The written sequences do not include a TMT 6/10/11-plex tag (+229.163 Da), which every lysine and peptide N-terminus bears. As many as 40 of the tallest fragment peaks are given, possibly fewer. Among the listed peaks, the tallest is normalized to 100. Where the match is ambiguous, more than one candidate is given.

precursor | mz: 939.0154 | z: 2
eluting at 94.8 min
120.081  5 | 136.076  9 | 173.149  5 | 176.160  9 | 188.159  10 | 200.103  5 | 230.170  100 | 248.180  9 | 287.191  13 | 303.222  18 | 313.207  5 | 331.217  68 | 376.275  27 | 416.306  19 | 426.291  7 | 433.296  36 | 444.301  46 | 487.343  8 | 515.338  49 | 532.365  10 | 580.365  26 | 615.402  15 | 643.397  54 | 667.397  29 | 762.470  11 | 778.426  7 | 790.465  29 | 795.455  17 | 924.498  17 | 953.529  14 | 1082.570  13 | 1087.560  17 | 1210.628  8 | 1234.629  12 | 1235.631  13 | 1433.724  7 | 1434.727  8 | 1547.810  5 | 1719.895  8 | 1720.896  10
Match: TIAQFYEQSFGK
Estimated confidence: 0.99
Chemical formula: C82[13C]8H135N17[15N]2O24
Calculated monoisotopic mass: 1876.0136 Da
Error: +1.4 ppm
Matched intensity: 89%
Cleavages seen: 11 of 11
Protein: Annexin B9 (AnxB9, P22464)
Precursor neutral mass: 1876.016 Da
What each peak is:
120.081 imm F
136.076 imm Y
200.103 internal AQ
230.170 whole tag
303.222 a1
331.217 b1
376.275 y1
416.306 a2
426.291 b2-18
433.296 y2
444.301 b2
487.343 a3
515.338 b3
580.365 y3
615.402 a4
643.397 b4
667.397 y4
762.470 a5
778.426 y5-17
790.465 b5
795.455 y5
924.498 y6
953.529 b6
1082.570 b7
1087.560 y7
1210.628 b8
1234.629 y8
1235.631 y8 13C
1433.724 y10
1434.727 y10 13C

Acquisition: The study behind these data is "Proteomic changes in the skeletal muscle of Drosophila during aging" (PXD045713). The sample analysed here came from Drosophila melanogaster. Experimental condition: run type: fraction series; strain: w1118; material: thorax (skeletal muscle), male; mixed conditions: age 1 week and 8 weeks; fraction: 8. Digestion: trypsin. Mass spectrometer Orbitrap Fusion, fragmentation HCD.